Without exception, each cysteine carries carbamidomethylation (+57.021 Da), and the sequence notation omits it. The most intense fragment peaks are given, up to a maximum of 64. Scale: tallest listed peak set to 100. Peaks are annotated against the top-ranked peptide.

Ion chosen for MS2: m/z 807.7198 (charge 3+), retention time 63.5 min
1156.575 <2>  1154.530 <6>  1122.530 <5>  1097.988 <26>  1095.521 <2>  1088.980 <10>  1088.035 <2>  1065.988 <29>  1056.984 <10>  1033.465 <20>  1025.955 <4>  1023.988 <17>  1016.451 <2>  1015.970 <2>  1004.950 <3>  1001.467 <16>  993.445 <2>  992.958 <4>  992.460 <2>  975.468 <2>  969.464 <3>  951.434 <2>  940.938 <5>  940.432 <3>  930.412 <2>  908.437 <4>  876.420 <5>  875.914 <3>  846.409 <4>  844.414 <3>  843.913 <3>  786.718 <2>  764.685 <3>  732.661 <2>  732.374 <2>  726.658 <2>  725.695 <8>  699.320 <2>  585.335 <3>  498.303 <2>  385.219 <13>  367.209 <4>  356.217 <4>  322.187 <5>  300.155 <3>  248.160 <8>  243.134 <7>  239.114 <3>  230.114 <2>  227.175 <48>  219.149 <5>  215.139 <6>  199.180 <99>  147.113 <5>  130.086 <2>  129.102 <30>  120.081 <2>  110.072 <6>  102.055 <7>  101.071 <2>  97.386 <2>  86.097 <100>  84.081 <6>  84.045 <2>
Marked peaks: y1 +K = 147.113, y2 +T = 248.160, y3 +H = 385.219, y4 +I = 498.303, y5 +S = 585.335, y6 +M(ox) = 732.374, y7 +N = 846.409, y15^2 = 875.914, y16^2 +E = 940.432, y17^2 +E = 1004.950, y18^2 +G = 1033.465, y19^2 +E = 1097.988, y20^2 +L = 1154.530, b2 +LL = 227.175, b3 +E = 356.217, b10 = 1156.575, y1-H2O = 129.102, y1-NH3 = 130.086, y3-H2O = 367.209, y15-CH4SO^2 = 843.913, y16-CH4SO^2 = 908.437, y18-CH4SO^2 = 1001.467, y19-CH4SO^2 = 1065.988, y19-H2O^2 = 1088.980, y20-CH4SO^2 = 1122.530, a2 = 199.180, int. LE-CO = 215.139, int. HT = 239.114, int. LE = 243.134, int. LEG = 300.155, E-H2O immonium = 84.045, K-NH3 immonium = 84.081, L/I immonium = 86.097, Q immonium = 101.071, E immonium = 102.055, H immonium = 110.072, y15-CH4SO^2 isotope = 844.414, y15^2 isotope = 876.420, y16^2 isotope = 940.938
Rank 1: LLEGEESRLESGM(ox)QNM(ox)SIHTK
Est. probability: 0.99
Also possible: none close
Elemental formula: C98H165N29O38S2 | Calculated monoisotopic mass: 2420.1312 Da | Mass error: +2.6 ppm | Share of listed intensity explained: 85% | Bonds covered: 14 of 20 | Residues whose order the peaks leave open: S7-E10, S11-Q14

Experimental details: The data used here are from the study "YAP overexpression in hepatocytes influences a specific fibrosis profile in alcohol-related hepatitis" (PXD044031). Source organism: Homo sapiens. Sample conditions: material: liver tissue; extract: insoluble fraction (RIPA pellet re-extraction). Proteins were cut into peptides with trypsin. Instrument used: Q Exactive Plus. Fragmentation used: HCD.